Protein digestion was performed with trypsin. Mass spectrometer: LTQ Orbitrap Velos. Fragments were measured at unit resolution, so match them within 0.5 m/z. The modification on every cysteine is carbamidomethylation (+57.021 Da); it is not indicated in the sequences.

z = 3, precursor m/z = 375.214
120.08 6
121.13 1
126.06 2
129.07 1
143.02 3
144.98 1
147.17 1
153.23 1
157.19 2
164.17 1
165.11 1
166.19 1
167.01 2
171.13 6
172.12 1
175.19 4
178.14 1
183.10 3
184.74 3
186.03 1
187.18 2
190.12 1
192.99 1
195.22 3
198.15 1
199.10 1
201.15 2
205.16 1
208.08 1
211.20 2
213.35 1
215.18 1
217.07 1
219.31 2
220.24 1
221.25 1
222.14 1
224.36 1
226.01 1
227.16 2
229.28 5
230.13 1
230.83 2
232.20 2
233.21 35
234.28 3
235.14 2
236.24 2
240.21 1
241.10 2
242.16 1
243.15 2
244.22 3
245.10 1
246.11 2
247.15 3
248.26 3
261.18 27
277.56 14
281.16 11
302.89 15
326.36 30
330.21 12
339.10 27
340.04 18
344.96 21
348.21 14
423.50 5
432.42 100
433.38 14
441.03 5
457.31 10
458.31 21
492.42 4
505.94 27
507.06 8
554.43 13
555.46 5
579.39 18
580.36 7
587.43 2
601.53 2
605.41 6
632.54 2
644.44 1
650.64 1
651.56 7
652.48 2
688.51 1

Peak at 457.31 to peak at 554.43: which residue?
The distance between the peaks is 97.12, which fits the residue mass of proline (P), 97.05.

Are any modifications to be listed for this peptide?
Negative.

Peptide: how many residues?
Residue count: 10.

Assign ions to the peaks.
y1 175.19; y4 457.31; y5 554.43; y5²⁺ 277.56; y6 651.56; y6²⁺ 326.36; y8²⁺ 432.42; y9²⁺ 505.94; b2 261.18; b2-H2O 243.15; a2 233.21; a3 348.21; imm(F) 120.08; y5 isotope 555.46; y6 isotope 652.48

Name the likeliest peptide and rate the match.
{"IFDPPPPGKR": "very high"}